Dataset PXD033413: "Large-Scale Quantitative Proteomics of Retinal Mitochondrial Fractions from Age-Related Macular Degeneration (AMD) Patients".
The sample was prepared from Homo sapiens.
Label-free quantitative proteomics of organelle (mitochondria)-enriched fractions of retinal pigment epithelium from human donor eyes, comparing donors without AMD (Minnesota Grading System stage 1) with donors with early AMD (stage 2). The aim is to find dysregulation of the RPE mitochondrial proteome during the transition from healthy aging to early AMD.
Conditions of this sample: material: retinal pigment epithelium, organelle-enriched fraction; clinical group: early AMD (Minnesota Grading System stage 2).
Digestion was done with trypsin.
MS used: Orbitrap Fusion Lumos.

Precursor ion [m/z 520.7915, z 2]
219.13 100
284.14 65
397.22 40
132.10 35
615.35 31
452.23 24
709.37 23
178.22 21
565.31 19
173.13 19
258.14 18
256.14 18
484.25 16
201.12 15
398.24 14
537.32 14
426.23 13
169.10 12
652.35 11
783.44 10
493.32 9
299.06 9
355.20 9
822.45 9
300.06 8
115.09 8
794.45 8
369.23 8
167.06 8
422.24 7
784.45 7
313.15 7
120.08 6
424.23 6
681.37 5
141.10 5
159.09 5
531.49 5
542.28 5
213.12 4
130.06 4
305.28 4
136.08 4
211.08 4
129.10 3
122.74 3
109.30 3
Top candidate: SGLPAPWISL
Confidence: confident
Alternative assignments: none
Elemental formula: C50H77N11O13
Calculated mass: 1039.5702 Da
Precursor mass error: -1.7 ppm
Matched intensity: 56%
Backbone bonds with an ion: 6 of 9
Protein's organism: Homo sapiens
Measured neutral mass: 1039.568 Da
Specificity: one end was not made by the enzyme
Labelled peaks: 132.10 (y1), 159.09 (W immonium), 201.12 (y2-18), 219.13 (y2), 258.14 (b3), 355.20 (b4), 397.22 (internal-PWI), 426.23 (b5), 452.23 (internal-PAPW), 484.25 (internal-PWIS), 565.31 (internal-PAPWI), 615.35 (y5), 681.37 (a7), 709.37 (b7), 783.44 (y7), 794.45 (a8), 822.45 (b8)